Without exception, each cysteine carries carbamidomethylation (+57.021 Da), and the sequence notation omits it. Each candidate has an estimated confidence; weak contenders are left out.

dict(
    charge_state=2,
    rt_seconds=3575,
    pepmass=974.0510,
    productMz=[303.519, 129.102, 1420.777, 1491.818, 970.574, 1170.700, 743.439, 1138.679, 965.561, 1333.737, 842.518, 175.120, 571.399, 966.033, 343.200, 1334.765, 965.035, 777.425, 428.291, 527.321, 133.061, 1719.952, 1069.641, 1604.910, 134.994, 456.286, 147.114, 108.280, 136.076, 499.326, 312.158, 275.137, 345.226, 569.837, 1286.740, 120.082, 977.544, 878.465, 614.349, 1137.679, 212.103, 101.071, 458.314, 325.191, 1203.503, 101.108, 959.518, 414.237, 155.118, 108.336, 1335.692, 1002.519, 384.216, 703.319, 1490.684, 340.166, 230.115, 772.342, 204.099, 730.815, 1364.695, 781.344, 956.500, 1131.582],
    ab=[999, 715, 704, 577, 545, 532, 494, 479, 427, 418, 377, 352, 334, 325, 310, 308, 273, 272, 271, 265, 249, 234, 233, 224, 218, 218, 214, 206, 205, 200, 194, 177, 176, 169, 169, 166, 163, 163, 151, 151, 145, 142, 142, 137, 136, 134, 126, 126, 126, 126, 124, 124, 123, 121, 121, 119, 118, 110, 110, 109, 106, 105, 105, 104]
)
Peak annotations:
imm Q	101.071
a1	101.108
imm Y	136.076
y1	175.120
b3-H2O	325.191
b3	343.200
y3	345.226
a4	428.291
b4	456.286
y4	458.314
a5	499.326
b5	527.321
y5	571.399
b6	614.349
y7	743.439
b7	777.425
y8	842.518
b8	878.465
b9-H2O	959.518
p-H2O++	965.035
p-NH3++	965.561
y9	970.574
b9	977.544
y10	1069.641
y11	1170.700
y12	1333.737
y13	1420.777
y14	1491.818
y15	1604.910
y16	1719.952
Putative peptide: KVDIASYTVQVGDLIGLR
Estimated probability: 99%
Alternative assignments: nothing close
Elemental formula: C87H147N23O27 | Precursor error: +1.9 ppm | Protein match: Small ribosomal subunit protein uS4 (rpsD, A0ABT6TJJ8) | Residues: 124-141 | Observed mass: 1946.087 Da | Stretches of unproven order: K1-V2, G12-D13, G16-L17

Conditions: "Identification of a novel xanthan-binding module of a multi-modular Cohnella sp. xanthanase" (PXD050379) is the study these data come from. Source species: Cohnella sp. Conditions of this sample: strain: 56 VKM B-36720; genome: JAZDQE000000000; material: culture supernatant (secretome); extract: in-gel tryptic digest. For digestion, trypsin was used. Fragmentation by HCD; spectra measured on Q Exactive HF.